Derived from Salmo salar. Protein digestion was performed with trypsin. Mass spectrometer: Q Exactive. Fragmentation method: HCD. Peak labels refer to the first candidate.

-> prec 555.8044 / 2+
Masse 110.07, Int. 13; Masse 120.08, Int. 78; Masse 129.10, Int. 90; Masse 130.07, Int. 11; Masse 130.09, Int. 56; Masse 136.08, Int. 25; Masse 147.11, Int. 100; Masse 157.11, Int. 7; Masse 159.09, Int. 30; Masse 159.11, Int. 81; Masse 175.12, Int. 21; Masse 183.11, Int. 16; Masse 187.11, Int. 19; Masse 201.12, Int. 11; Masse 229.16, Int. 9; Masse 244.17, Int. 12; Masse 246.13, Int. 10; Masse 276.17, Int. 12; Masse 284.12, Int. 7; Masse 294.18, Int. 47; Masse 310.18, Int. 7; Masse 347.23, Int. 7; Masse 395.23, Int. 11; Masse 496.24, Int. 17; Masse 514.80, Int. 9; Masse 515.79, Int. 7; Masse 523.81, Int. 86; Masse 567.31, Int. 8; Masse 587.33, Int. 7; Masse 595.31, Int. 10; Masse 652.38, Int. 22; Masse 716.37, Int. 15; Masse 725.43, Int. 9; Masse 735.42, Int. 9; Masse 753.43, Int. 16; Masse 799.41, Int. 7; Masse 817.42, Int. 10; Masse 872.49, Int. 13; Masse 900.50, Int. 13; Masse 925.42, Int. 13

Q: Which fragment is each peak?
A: {"147.11": "y1 +K", "294.18": "y2 +F", "395.23": "y3 +T", "595.31": "y5 +AE", "587.33": "b5", "716.37": "b6 +E", "817.42": "b7 +T", "129.10": "y1-H2O", "130.09": "y1-NH3", "276.17": "y2-H2O", "652.38": "b6-CH4SO", "753.43": "b7-CH4SO", "799.41": "b7-H2O", "900.50": "b8-CH4SO", "523.81": "precursor-CH4SO++", "120.08": "Imm-F"}

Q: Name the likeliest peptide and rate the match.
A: RM[Oxidation]IVAETFK, 99%

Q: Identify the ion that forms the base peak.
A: The ion y1 accounts for m/z 147.11: the last residue (K), charge 1+.

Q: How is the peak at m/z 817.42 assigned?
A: The peak at m/z 817.42 is assigned to b7, which represents the first 7 residues (RMIVAET), charge 1+.